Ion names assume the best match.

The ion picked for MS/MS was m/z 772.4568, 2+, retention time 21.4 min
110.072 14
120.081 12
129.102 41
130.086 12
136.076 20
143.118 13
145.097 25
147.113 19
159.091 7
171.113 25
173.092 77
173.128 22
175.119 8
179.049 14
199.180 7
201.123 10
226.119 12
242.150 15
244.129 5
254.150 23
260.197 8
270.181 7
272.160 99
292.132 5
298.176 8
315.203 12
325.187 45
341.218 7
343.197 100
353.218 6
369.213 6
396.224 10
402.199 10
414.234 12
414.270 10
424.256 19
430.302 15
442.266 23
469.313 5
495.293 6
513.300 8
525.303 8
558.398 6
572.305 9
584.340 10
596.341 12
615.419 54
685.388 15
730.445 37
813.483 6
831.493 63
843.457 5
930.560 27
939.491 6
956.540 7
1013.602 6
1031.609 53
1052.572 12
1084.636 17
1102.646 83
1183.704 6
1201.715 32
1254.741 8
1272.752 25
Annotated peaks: [(147.113, "y1"), (260.197, "y2"), (430.302, "y4"), (558.398, "y5"), (615.419, "y6"), (730.445, "y7"), (831.493, "y8"), (930.560, "y9"), (1031.609, "y10"), (1102.646, "y11"), (1201.715, "y12"), (1272.752, "y13"), (173.092, "b2"), (272.160, "b3"), (343.197, "b4"), (442.266, "b5"), (513.300, "b6"), (129.102, "y1-H2O"), (130.086, "y1-NH3"), (813.483, "y8-H2O"), (1013.602, "y10-H2O"), (1084.636, "y11-H2O"), (1183.704, "y12-H2O"), (1254.741, "y13-H2O"), (254.150, "b3-H2O"), (325.187, "b4-H2O"), (424.256, "b5-H2O"), (495.293, "b6-H2O"), (596.341, "b7-H2O"), (145.097, "a2"), (315.203, "a4"), (414.270, "a5"), (143.118, "int. AV-CO"), (171.113, "int. AV"), (173.128, "int. TV-CO"), (201.123, "int. TV"), (242.150, "int. AVA"), (270.181, "int. VAV"), (341.218, "int. AVAV"), (402.199, "int. TN[Deamidated]GK")]
Top candidate: TAVAVATVTN[Deamidated]GKGLIK - 99%
Modifications: deamidation on N10; Molecular formula: C68H122N18O22; Mass error: +0.6 ppm; Share of listed intensity explained: 83%; Bond coverage: 13 of 15; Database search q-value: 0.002; Protein: 40S ribosomal protein S16, putative (PF3D7_0813900, Q8IAX5); Organism: Plasmodium falciparum

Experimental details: Species sampled: Plasmodium falciparum 3D7. The study asks whether Plasmodium falciparum has a Mediator complex. It identifies interaction partners of the conserved Mediator subunit PfMed31 by co-immunoprecipitation of HA-tagged PfMed31 from parasites, followed by mass spectrometry. Only one pull-down run is deposited. Sample conditions: strain: 3D7; genotype: PfMed31 HA-tagged; treatment: bait: PfMed31-HA. Digested with trypsin. The instrument was Q Exactive.